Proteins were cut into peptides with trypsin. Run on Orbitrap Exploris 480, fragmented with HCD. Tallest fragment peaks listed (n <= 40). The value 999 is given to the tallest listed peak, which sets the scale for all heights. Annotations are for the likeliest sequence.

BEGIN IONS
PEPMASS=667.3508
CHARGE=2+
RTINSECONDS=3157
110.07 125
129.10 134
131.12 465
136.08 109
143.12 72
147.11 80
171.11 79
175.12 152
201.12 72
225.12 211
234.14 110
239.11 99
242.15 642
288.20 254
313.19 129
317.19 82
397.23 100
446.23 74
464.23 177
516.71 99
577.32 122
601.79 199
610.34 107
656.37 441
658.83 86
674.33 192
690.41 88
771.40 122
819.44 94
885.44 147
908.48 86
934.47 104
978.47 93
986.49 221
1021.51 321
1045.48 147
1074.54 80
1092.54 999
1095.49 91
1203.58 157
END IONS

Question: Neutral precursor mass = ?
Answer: The value is 1332.687 Da, the product of (m/z − 1.00728) and 2.

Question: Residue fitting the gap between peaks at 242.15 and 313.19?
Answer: The separation is 71.04, consistent with alanine (A) at residue mass 71.04.

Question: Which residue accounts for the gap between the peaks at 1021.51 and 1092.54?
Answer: Measured gap 71.03 versus residue mass 71.04: a match to alanine (A).

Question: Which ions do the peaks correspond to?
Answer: 147.11 -> y1; 234.14 -> y2; 464.23 -> y4; 577.32 -> y5; 690.41 -> y6; 819.44 -> y7; 934.47 -> y8; 1021.51 -> y9; 1092.54 -> y10; 242.15 -> b2; 313.19 -> b3; 129.10 -> y1-H2O; 1074.54 -> y10-H2O; 1203.58 -> y11-NH3; 601.79 -> y11-H2O^2+; 225.12 -> b2-NH3; 658.83 -> p-NH3^2+

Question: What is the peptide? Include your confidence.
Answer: LQASDELLTESK
Match confidence: 99%
Next best: none in contention

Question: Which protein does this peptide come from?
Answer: RAD50-interacting protein 1 (Rint1, A0A8I5ZVY6), residues 277 to 288 (not unique: other genes encoding it, 1).